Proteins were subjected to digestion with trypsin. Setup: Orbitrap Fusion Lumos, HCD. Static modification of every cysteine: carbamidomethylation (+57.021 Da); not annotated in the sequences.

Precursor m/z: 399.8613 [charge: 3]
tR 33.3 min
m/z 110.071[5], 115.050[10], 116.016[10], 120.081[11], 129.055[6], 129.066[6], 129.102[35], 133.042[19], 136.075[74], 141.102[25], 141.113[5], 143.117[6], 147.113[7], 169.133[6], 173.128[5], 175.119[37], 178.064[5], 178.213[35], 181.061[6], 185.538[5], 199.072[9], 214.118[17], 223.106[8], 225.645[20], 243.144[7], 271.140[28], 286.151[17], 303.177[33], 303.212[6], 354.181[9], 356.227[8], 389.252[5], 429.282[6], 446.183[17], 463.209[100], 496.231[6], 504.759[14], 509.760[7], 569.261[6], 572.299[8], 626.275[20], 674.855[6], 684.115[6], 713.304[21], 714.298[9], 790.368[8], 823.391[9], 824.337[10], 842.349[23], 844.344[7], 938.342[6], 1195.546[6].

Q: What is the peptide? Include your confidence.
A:
#1 LK(+114.04)ESYCQR, 0.99

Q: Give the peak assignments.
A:
* 175.119 = y1
* 303.177 = y2
* 463.209 = y3
* 626.275 = y4
* 713.304 = y5
* 842.349 = y6
* 356.227 = b2
* 243.144 = b3++
* 572.299 = b4
* 286.151 = y2-NH3
* 446.183 = y3-NH3
* 824.337 = y6-H2O
* 133.042 = imm. C(cam)
* 136.075 = imm. Y

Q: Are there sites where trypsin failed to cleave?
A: None were missed.

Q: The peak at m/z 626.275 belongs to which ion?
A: The ion observed at m/z 626.275 is y4. It represents the last 4 residues (YCQR), charge 1+.

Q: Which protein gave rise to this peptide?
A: Small ubiquitin-related modifier 1 (SUMO1, P63165), residues 47 to 54.

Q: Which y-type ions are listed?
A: y1, y2, y3, y4, y5 and y6.